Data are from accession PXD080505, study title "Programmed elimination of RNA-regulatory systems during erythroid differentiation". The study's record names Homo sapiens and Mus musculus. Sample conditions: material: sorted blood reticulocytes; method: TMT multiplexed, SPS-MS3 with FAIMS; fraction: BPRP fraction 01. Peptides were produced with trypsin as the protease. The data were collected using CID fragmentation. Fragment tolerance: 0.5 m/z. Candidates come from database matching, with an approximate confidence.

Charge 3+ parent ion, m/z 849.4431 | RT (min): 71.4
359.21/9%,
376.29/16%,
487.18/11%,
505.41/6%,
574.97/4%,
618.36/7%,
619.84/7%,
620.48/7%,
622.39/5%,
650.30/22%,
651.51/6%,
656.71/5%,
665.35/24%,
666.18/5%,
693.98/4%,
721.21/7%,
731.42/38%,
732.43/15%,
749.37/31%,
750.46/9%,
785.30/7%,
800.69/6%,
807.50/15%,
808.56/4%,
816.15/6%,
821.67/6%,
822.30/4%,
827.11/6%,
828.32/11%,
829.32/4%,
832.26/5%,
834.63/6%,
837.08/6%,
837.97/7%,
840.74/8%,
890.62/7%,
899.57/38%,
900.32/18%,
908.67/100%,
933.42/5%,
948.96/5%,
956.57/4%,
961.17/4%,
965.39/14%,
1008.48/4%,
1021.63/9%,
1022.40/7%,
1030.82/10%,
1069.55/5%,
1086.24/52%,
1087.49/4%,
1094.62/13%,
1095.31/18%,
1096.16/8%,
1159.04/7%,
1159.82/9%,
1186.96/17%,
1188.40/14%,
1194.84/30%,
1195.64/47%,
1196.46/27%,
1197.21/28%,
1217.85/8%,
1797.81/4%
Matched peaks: none
Peptide: no peptide assigned
Neutral mass: 2545.307 Da